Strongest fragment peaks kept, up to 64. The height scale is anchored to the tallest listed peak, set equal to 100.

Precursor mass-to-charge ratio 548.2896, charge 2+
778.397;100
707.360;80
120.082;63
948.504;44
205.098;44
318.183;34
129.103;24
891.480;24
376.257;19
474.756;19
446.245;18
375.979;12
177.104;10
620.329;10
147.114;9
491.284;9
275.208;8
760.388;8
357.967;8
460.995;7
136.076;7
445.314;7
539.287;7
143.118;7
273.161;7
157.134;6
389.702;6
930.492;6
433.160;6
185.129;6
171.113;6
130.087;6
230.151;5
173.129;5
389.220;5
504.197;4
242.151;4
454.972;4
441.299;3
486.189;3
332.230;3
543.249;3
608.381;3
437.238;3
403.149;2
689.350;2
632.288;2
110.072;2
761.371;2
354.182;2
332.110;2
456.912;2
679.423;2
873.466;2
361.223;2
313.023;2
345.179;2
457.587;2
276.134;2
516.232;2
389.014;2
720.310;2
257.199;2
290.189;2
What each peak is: 120.082 (immonium F), 129.103 (y1-H2O), 130.087 (y1-NH3), 143.118 (int GL-CO), 147.114 (y1), 157.134 (int LA-CO), 171.113 (int GL), 177.104 (a2), 185.129 (int LA), 205.098 (b2), 230.151 (int TK), 242.151 (int GLA), 257.199 (y2-H2O), 275.208 (y2), 290.189 (a3), 318.183 (b3), 332.110 (int SED), 345.179 (y6-H2O^2), 354.182 (y6^2), 361.223 (a4), 376.257 (y3), 389.220 (b4), 389.702 (y7^2), 403.149 (int ASED), 433.160 (int SEDT), 437.238 (y8-H2O^2), 446.245 (y8^2), 474.756 (y9^2), 491.284 (y4), 539.287 (p-H2O^2), 620.329 (y5), 689.350 (y6-H2O), 707.360 (y6), 760.388 (y7-H2O), 761.371 (y7-NH3), 778.397 (y7), 873.466 (y8-H2O), 891.480 (y8), 930.492 (y9-H2O), 948.504 (y9)
Interpretation: FGLASEDTKK (prob. 0.99)
Mods: none
Calculated mass: 1094.5608 Da
Precursor error: +3.5 ppm
Share of listed intensity explained: 87%
Bonds covered: 9 of 9
Taxon: Homo sapiens

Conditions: Origin (species): Homo sapiens. Fragmentation type: HCD.